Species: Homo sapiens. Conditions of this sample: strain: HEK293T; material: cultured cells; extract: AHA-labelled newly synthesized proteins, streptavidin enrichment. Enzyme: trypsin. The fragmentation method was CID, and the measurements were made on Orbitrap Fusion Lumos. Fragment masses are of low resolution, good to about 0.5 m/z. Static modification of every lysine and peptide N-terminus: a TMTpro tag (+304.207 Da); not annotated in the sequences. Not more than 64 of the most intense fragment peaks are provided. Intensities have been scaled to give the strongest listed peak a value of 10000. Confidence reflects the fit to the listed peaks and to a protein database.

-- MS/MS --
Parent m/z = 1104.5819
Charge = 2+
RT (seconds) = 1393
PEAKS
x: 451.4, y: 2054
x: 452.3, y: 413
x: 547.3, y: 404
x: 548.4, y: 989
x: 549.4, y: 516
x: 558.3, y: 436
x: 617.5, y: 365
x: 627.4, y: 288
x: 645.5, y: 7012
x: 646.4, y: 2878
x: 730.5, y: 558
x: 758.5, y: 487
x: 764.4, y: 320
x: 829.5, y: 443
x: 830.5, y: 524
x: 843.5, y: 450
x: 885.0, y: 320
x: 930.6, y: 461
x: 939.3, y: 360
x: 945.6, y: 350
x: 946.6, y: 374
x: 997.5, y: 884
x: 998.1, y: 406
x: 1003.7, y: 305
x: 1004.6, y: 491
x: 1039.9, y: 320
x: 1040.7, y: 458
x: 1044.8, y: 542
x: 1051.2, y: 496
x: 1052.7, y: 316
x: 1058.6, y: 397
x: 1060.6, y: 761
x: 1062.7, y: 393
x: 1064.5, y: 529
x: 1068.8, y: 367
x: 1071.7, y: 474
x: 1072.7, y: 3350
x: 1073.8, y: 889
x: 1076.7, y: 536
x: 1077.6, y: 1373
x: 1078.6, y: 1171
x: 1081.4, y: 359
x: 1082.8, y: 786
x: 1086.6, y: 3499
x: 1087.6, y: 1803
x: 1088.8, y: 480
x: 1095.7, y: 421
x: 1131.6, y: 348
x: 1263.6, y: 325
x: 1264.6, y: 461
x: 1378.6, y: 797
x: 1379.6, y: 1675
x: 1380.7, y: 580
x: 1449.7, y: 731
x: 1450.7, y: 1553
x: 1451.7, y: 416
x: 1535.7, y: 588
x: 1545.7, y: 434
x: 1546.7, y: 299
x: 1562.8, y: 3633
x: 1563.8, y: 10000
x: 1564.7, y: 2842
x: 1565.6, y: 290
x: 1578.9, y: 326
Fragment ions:
451.4  y1+
452.3  y1+ 13C
548.4  y2+
617.5  b4-H2O+
627.4  y3-H2O+
645.5  y3+
646.4  y3+ 13C
758.5  y4+
829.5  y5+
945.6  b7-NH3+
1077.6  b8+
1078.6  b8+ 13C
1263.6  b9+
1378.6  b10+
1449.7  b11+
1545.7  b12-NH3+
1546.7  b12-NH3+ 13C
1562.8  b12+
Assignment: SGGEQAQDWDALPPK picked at isotope +1 (about even, 45%); SGGEQ(deam)AQDWDALPPK (less likely, 30%)